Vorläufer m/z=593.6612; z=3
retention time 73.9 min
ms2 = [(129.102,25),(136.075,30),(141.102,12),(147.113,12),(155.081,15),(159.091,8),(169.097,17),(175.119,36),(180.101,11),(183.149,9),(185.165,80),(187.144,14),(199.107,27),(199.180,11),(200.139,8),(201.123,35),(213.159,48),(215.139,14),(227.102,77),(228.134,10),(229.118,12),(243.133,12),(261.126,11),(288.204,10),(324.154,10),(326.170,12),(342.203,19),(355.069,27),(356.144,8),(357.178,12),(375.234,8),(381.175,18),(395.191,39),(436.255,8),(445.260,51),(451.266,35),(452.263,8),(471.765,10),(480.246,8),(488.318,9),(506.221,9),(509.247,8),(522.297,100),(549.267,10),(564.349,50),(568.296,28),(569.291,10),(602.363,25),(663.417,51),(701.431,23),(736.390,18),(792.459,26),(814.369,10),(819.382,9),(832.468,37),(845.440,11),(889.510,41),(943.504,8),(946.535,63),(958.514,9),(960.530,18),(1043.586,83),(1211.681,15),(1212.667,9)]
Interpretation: VIEPEPAPGPEVIYLR
How sure: 99%
Also possible: n/a
Molecular formula: C83H131N19O24
Monoisotopic mass: 1777.9614 Da
Error: +0.2 ppm
Explained intensity: 75%
Bond coverage: 12 of 15
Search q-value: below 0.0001
Measured neutral mass: 1777.962 Da
Residues the ladder does not order: V1-I2, P4-E5, P6-A7
Identified fragments: 136.075 Y immonium; 141.102 internal-PA-CO; 155.081 internal-PG; 169.097 internal-PA; 175.119 y1+; 185.165 a2+; 199.107 internal-EP-CO; 201.123 internal-EV-CO; 213.159 b2+; 215.139 internal-IE-CO; 227.102 internal-EP; 229.118 internal-EV; 243.133 internal-IE; 288.204 y2+; 324.154 internal-PEP; 326.170 internal-PEV; 342.203 b3+; 356.144 internal-EPE; 381.175 internal-PGPE; 395.191 internal-PEPA; 436.255 y7-H2O++; 445.260 y7++; 451.266 y3+; 480.246 internal-PGPEV; 522.297 y9++; 549.267 internal-PEPAPG; 564.349 y4+; 568.296 b5+; 663.417 y5+; 736.390 b7+; 792.459 y6+; 889.510 y7+; 946.535 y8+; 1043.586 y9+; 1211.681 y11+

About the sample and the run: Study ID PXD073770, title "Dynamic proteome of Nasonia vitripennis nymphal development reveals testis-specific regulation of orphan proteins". Sample source (organism): Nasonia vitripennis. Enzyme: trypsin. The instrument in this experiment was Q Exactive HF.